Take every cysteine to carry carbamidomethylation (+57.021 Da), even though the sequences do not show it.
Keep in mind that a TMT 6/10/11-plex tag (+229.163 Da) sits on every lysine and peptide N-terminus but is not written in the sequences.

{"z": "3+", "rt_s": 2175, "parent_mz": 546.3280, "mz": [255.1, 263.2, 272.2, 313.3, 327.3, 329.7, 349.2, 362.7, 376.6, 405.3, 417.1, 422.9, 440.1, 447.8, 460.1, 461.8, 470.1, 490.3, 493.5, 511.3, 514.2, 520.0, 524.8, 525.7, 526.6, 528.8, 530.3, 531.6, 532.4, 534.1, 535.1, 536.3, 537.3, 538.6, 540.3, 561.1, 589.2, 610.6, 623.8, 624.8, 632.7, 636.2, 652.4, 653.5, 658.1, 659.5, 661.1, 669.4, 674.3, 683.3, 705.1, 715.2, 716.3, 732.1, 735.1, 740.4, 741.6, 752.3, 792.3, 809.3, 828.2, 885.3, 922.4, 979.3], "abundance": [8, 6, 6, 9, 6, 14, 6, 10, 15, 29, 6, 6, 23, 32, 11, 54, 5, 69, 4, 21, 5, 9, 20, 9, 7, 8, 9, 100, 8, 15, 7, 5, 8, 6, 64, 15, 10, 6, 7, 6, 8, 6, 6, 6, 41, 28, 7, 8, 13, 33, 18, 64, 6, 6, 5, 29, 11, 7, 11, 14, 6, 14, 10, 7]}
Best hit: RGPLVGIGPTSTPR
Match confidence: firm
Formula: C69[13C]4H126N21[15N]O20
Monoisotopic mass: 1635.9623 Da
Error: -0.1 ppm
Organism: Mus musculus
Order not fixed by the main ion series: R1-V5, P13-R14
Identified fragments: {"y6(2+)": 329.7, "b5(2+)": 376.6, "b6(2+)": 405.3, "y4": 460.1, "b7(2+)": 461.8, "b8(2+)": 490.3, "y5": 561.1, "b11(2+)": 632.7, "b4-17": 636.2, "y6": 658.1, "b12-18(2+)": 674.3, "b12(2+)": 683.3, "y7": 715.2, "y7 M+1": 716.3, "b5": 752.3, "b6-17": 792.3, "b6": 809.3, "y8": 828.2, "y9": 885.3, "b7": 922.4, "b8": 979.3}

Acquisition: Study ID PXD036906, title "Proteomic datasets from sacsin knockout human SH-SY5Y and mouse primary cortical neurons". Taxon: Mus musculus. Protein digestion was performed with trypsin. The technique used to fragment the peptides was CID. Fragment masses are of low resolution, good to about 0.5 m/z.